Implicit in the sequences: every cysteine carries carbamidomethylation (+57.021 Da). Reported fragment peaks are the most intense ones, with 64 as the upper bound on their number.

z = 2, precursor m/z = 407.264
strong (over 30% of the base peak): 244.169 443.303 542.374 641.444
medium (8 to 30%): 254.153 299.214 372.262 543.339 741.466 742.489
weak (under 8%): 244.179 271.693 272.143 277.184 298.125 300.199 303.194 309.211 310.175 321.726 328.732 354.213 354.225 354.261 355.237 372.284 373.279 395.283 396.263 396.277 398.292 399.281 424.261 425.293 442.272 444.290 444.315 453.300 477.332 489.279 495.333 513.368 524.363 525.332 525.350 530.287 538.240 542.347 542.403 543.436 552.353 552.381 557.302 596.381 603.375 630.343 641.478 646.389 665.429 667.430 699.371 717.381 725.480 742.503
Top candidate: ATVVAKPK, 99%
Monoisotopic mass: 812.5120 Da; Cleavages seen: 7 of 7; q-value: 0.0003; Observed mass: 812.513 Da
Peak assignments:
244.169  y2
372.262  y3
443.303  y4
542.374  y5
271.693  y5^2
641.444  y6
742.489  y7
442.272  b5
667.430  b7
355.237  y3-NH3
425.293  y4-H2O
525.350  y5-NH3
254.153  b3-H2O
424.261  b5-H2O
552.353  b6-H2O
299.214  int(VAK)
396.263  int(VAKP)

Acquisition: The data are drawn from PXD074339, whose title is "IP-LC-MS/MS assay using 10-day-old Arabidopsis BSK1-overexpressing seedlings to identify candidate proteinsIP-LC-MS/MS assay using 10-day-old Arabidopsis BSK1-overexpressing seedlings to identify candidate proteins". Sample: Arabidopsis thaliana. Conditions of this sample: material: seedlings; time: 10 days; extract: anti-GFP immunoprecipitation. The digestion used trypsin. The instrument was timsTOF Pro, and the fragmentation method was CID.